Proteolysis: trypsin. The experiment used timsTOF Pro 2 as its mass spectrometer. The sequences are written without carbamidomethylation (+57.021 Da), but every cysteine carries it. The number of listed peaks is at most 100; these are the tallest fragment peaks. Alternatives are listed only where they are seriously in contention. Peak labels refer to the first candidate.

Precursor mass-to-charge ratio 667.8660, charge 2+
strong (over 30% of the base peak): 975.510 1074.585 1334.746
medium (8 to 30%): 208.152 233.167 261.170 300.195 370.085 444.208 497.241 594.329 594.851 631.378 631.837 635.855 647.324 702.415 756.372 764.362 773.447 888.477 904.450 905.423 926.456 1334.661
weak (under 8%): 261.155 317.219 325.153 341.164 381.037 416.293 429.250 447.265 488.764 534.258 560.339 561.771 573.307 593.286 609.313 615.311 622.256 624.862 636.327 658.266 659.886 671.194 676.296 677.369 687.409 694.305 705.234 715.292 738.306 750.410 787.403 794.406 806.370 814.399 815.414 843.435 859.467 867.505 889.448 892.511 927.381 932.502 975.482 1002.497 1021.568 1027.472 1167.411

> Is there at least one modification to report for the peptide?
Yes. To report: deamidation on N5.

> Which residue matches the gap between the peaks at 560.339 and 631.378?
The separation is 71.039, consistent with alanine (A) at residue mass 71.037.

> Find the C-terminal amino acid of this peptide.
Lysine, symbol K.

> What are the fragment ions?
233.167 a2; 261.155 b2; 300.195 y3-NH3; 317.219 y3; 416.293 y4; 429.250 b4-H2O; 447.265 b4; 560.339 y6; 594.329 y13^2+; 615.311 b6-H2O; 631.378 y7; 702.415 y8; 773.447 y9; 814.399 b9-H2O; 888.477 y10; 975.510 y11; 1074.585 y12

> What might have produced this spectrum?
FLVSN[+0.9840]AAAGSVIGK (confidence 99%)

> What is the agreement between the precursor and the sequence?
The computed m/z is 667.8694; the error is therefore -5.0 ppm.

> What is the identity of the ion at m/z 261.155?
m/z 261.155 corresponds to b2, i.e. the first 2 residues (FL), charge 1+.

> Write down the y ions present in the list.
y3, y4, y6, y7, y8, y9, y10, y11, y12 and y13.